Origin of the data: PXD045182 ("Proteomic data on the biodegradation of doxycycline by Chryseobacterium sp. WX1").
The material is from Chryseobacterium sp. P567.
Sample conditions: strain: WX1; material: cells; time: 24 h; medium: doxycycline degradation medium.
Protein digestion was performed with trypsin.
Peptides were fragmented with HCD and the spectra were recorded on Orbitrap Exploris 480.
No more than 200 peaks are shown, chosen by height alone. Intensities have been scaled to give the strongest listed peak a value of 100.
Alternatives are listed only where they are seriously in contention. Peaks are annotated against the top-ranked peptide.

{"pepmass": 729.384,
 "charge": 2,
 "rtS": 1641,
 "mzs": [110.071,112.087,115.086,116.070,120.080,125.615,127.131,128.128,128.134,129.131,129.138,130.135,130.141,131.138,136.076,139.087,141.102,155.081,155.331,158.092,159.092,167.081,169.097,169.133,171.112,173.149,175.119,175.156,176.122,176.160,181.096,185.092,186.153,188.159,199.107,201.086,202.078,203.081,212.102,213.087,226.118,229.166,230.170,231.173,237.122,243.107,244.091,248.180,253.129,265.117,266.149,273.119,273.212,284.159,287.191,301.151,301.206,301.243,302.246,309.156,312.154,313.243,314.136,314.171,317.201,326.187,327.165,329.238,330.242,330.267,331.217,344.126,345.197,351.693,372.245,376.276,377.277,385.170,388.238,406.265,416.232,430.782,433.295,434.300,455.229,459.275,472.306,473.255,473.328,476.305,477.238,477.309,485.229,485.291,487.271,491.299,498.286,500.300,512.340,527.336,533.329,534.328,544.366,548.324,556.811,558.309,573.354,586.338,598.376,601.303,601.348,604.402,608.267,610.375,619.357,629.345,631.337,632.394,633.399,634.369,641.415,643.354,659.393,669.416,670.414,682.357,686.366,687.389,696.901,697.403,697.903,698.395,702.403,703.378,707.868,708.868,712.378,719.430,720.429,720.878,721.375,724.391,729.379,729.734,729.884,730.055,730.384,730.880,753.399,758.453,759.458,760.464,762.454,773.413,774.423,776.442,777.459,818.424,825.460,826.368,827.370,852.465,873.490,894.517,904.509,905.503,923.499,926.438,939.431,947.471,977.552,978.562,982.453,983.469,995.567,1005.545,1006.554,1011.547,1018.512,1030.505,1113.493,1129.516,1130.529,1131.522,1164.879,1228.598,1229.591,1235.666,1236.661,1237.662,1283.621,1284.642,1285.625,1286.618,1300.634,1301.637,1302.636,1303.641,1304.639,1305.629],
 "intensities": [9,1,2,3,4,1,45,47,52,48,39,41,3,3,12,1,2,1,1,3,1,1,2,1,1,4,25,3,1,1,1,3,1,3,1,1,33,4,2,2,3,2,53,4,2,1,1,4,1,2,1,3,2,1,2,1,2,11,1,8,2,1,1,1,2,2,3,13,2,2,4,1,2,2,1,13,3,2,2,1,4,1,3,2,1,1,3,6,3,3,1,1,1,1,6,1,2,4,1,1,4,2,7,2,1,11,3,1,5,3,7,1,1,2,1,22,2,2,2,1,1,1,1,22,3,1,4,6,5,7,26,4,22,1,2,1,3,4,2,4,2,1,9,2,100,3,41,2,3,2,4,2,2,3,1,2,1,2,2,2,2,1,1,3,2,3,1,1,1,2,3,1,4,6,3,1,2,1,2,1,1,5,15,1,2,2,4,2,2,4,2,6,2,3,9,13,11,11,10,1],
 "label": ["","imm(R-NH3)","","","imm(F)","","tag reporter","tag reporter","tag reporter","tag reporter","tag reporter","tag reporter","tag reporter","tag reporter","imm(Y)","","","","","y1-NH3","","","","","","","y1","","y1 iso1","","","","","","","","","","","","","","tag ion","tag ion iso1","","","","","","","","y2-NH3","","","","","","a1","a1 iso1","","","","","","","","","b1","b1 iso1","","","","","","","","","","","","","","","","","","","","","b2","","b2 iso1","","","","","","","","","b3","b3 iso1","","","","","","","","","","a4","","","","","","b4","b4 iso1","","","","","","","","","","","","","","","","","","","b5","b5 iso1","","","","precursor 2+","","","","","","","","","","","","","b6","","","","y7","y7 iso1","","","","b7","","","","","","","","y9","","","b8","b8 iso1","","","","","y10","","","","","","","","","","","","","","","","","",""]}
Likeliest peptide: [TMT6plex]-VFGVSGQTYDR (99%)
Mods: a TMT 6/10/11-plex tag on the N-terminus
Formula: C62[13C]4H101N16[15N]O20
Matched intensity: 40%
Bond coverage: 9 of 10
Measured neutral mass: 1456.753 Da
Stretches of unproven order: Y9-D10